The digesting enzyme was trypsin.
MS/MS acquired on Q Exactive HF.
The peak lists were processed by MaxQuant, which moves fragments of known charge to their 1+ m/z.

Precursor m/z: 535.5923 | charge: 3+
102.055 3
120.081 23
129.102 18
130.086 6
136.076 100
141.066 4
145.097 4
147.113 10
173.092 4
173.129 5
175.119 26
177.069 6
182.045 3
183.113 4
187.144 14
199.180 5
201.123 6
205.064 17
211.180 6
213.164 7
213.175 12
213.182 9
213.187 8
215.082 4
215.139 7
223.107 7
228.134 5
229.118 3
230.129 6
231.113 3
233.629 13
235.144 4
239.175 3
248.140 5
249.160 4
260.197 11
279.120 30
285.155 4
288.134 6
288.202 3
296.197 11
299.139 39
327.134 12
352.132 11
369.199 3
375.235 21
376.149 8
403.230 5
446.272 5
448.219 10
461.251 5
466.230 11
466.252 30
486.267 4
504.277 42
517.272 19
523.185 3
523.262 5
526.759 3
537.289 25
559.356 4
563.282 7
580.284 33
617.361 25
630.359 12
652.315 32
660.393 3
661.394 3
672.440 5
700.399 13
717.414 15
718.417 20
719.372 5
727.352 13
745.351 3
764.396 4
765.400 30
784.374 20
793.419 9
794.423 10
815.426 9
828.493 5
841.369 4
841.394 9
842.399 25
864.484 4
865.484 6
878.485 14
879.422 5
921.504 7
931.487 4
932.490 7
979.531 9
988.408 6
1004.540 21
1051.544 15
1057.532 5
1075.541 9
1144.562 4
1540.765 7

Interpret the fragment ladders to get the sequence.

For the precursor at m/z 535.5923 in charge state 3+, the neutral mass is 1603.755 Da.

Starting from water plus a proton (19.018), the y series reads from the C-terminus:
y1 175.119: +156.101 = R
y2 288.202: +113.083 = L/I
y3 375.235: +87.033 = S
y4 504.277: +129.042 = E
y5 617.361: +113.084 = L/I
y6 764.396: +147.035 = M(+15.99)
y7 879.422: +115.026 = D
Delta mass, final y ion to intact peptide (MH+): 725.34 = a gap that this step does not resolve

For the b series, read from the N-terminus and start from a proton (1.007):
b? 466.230: +465.223 = a gap that this step does not resolve
b? 563.282: +97.052 = P
b? 841.369: +278.087 = a gap (could be D + Y, or M + M(+15.99), in either order)
b? 988.408: +147.039 = M(+15.99)

Between the cleavages of b 563.282 and y 879.422, by the precursor mass: 163.07 = Y

These steps get as far as [465.223 Da]PYDM(ox)LESLR, leaving the gaps open. Leu and Ile weigh the same, so both are written L.

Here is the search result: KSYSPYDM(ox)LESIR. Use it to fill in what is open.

The gap of 465.223 is KSYS, calculated 465.222.
Total: 1603.755 Da calculated, 1603.755 Da from the precursor.

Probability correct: 99%
Assigned peaks:
- imm. E, 102.055
- imm. Y, 136.076
- y1, 175.119
- y2, 288.202
- y3, 375.235
- int. PYD, 376.149
- b4-H2O, 448.219
- b4, 466.230
- y4-H2O, 486.267
- y4, 504.277
- int. PYDM(ox), 523.185
- b5, 563.282
- y5, 617.361
- y6-CH4SO, 700.399
- y6, 764.396
- y7-CH4SO, 815.426
- b7, 841.369
- y7, 879.422
- b8, 988.408
- y9-CH4SO, 1075.541